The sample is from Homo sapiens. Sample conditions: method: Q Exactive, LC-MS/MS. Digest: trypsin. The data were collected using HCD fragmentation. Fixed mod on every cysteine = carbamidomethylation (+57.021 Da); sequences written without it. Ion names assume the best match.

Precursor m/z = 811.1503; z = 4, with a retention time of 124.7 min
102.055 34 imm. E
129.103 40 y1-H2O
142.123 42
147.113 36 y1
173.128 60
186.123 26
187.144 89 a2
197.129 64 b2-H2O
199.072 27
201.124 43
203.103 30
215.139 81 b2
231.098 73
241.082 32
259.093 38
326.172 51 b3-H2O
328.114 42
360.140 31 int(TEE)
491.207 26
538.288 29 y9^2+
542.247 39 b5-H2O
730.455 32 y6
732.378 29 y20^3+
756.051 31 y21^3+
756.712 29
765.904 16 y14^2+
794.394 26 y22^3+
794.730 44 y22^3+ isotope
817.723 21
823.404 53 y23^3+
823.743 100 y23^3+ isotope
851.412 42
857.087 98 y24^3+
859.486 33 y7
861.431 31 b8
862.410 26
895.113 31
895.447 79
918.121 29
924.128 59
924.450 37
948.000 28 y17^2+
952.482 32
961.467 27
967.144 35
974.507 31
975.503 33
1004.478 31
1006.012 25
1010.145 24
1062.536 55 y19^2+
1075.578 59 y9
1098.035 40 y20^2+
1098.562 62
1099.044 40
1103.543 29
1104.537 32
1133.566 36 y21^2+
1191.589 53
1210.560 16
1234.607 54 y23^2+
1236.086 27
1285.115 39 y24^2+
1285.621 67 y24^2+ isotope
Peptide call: LTEESLTSDAANDNHIVAEGVSEESLNRLK
Match confidence: 90%
Next best: -
PTMs: none
Formula: C134H221N39O54
Calculated mass: 3240.5746 Da
Mass error: -0.8 ppm
Matched intensity: 51%
Source protein: Tetratricopeptide repeat protein 39C (TTC39C, Q8N584)
Precursor neutral mass: 3240.572 Da